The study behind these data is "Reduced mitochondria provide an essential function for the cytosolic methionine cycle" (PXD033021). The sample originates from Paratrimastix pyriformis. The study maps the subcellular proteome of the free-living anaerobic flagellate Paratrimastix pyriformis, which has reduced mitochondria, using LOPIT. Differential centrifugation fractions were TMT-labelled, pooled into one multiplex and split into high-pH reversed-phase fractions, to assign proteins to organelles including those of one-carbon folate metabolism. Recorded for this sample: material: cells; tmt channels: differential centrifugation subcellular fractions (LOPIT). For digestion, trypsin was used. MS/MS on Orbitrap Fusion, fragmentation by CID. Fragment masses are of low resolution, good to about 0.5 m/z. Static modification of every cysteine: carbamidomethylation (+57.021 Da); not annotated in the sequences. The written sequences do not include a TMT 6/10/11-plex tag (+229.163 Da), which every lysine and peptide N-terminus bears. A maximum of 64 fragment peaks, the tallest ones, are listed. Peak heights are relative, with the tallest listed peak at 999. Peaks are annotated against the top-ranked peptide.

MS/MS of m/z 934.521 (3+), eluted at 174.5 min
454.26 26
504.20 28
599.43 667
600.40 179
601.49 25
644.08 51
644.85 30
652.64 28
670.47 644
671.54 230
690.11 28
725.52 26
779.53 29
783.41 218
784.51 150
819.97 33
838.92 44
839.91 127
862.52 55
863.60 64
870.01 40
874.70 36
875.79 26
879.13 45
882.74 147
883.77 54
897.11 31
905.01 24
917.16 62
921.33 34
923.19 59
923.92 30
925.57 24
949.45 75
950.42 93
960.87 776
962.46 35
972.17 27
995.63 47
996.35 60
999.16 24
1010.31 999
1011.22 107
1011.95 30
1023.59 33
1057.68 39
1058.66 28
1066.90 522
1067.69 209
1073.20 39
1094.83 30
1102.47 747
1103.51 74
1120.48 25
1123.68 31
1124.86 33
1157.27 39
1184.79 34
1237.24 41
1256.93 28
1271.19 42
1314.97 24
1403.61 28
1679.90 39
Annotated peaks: 599.43 [y5], 670.47 [y6 +A], 882.74 [y8 +VL], 995.63 [y9 +L], 1123.68 [y10 +Q], 862.52 [b7], 949.45 [b8 +S], 839.91 [b14^2], 960.87 [b16^2 +QL], 1010.31 [b17^2 +V], 1066.90 [b18^2 +L], 1102.47 [b19^2 +A], 783.41 [y7 or b13^2], 600.40 [y5 iso1], 671.54 [y6 iso1], 883.77 [y8 iso1]
Hits:
- GGSNVSMSPQIDYIQLVLAPTLLR 0.90
Modifications: only the fixed ones
Theoretical neutral mass: 2800.5360 Da
Explained intensity: 72%
Cleavages seen: 8 of 23
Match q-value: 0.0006
Taxon: Paratrimastix pyriformis
Residues whose order the peaks leave open: G1-M7, P9-I14, P20-R24